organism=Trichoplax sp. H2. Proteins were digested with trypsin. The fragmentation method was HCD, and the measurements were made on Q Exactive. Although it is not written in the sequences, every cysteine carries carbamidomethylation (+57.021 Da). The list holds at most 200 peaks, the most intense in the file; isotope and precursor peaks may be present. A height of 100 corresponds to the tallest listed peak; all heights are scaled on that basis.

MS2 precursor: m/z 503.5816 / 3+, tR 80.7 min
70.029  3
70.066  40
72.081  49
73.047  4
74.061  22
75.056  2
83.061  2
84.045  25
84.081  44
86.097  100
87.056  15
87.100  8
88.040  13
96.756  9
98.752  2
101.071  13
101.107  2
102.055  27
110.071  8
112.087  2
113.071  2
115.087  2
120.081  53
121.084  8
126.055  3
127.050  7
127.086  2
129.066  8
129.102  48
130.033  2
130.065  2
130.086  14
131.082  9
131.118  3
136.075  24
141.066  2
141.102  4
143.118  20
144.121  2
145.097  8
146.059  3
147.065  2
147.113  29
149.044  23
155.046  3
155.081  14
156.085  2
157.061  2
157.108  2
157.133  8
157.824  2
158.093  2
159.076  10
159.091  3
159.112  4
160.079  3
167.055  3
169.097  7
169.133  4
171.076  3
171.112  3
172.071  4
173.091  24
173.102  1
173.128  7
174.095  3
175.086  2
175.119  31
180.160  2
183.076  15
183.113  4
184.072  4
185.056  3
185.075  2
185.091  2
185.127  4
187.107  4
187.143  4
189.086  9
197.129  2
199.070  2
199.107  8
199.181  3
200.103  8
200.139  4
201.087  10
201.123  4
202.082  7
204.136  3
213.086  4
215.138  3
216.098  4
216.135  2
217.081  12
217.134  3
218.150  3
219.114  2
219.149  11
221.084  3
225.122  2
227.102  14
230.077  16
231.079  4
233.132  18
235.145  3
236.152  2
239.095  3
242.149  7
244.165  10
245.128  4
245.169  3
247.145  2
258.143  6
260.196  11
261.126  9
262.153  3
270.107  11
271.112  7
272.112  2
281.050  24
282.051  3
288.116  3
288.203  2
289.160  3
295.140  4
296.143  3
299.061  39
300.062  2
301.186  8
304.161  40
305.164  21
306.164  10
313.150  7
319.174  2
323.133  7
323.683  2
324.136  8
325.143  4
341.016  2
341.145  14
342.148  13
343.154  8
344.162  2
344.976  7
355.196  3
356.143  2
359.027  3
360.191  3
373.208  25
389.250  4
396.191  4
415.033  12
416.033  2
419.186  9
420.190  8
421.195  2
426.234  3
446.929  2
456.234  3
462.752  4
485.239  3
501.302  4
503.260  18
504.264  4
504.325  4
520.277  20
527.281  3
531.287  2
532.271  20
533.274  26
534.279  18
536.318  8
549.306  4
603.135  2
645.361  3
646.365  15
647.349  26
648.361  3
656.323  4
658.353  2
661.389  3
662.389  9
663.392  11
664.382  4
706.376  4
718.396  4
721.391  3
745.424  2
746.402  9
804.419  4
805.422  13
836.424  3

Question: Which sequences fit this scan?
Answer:
- KATPEEM[+15.9949]SVFPEK (prob. 99%)

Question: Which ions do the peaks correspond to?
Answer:
70.07 imm(P)
72.08 imm(V)
74.06 y1++
84.05 imm(E-H2O)
84.08 imm(K-NH3)
101.11 a1+
102.06 imm(E)
120.08 imm(F)
121.08 imm(F) isotope
129.10 y1-H2O+
130.09 y1-NH3+
147.11 y1+
183.11 b2-NH3+
187.11 y3++
200.14 b2+
258.14 y2-H2O+
301.19 b3+
355.20 y3-H2O+
356.14 int. PEE
373.21 y3+
520.28 y4+
527.28 b5+
656.32 b6+
706.38 y6+

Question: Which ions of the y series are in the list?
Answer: y1, y3, y4 and y6.

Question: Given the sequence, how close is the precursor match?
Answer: m/z (calc) = 503.5816; error = +0.1 ppm.